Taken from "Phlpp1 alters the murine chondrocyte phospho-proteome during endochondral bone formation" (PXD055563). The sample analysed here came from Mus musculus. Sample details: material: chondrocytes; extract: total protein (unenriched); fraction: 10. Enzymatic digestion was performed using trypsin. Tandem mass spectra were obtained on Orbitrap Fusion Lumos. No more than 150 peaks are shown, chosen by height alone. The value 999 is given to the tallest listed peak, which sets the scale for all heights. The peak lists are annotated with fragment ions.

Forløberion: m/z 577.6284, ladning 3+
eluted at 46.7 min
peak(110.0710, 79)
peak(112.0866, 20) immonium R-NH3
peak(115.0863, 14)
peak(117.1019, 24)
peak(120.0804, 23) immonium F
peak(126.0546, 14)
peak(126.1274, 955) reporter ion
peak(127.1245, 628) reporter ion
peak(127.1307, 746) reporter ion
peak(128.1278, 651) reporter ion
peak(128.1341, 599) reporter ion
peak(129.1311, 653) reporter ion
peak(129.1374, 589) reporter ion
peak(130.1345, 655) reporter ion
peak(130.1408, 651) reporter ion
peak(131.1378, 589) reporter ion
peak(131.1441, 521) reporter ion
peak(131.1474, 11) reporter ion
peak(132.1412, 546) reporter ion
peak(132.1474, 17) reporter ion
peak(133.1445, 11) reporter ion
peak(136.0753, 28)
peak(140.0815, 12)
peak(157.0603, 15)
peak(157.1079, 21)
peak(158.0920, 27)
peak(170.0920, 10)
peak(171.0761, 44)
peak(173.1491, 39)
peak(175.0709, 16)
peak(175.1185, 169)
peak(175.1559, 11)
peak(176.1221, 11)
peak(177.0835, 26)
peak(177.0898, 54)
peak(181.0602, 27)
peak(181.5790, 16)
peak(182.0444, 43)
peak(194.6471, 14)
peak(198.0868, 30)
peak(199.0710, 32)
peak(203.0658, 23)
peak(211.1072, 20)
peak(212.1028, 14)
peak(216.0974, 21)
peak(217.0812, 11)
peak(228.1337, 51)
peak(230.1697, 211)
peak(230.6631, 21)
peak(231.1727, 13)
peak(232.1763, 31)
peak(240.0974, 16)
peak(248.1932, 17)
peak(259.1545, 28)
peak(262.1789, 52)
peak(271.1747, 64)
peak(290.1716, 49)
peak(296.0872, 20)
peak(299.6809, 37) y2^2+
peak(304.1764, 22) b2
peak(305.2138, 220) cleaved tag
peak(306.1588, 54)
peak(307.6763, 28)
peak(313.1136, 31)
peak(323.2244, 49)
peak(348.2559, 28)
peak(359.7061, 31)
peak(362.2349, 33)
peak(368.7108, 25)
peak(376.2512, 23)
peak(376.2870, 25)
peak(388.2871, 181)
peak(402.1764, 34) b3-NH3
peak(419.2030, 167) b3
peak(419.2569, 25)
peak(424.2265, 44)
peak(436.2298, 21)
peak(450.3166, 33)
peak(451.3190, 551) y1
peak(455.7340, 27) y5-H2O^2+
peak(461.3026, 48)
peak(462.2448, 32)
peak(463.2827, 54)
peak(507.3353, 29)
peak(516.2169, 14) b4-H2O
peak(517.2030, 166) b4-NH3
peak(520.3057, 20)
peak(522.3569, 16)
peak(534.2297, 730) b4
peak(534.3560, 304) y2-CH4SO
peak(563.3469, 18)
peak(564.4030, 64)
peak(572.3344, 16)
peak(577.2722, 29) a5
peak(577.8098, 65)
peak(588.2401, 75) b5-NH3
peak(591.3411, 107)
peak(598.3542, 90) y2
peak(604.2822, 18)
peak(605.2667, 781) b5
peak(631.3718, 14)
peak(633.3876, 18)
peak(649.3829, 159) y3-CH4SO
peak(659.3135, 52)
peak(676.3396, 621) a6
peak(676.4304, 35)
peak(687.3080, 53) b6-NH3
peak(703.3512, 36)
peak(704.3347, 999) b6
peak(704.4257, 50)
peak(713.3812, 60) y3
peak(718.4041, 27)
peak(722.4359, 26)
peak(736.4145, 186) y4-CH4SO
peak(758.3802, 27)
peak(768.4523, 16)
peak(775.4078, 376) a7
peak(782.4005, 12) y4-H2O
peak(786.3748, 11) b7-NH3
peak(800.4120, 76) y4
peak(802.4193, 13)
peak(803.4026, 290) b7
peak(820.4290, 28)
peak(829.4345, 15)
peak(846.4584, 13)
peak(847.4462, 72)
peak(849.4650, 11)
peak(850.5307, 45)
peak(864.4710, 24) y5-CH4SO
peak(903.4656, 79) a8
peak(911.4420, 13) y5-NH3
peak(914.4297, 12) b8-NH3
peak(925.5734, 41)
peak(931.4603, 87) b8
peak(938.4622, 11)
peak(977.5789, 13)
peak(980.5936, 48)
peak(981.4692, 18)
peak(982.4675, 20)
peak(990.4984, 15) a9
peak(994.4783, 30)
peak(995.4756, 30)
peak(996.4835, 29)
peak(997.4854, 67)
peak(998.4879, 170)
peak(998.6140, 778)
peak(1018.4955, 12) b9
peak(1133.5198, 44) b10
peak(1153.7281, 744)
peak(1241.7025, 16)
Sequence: RFDDAVVQSDM[Oxidation]K[TMTpro] (very strong)
Modifications: oxidation on M11 and a TMTpro tag on K12
Formula: C67[13C]7H120N18[15N]2O25S
Monoisotopic mass: 1729.8630 Da
Bond coverage: 10 of 11
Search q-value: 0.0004
Protein match: Heat shock cognate 71 kDa protein (Hspa8, P63017)
Residues: 77-88
Taxon: Mus musculus
Observed mass: 1729.863 Da
Order taken from the database: R1-F2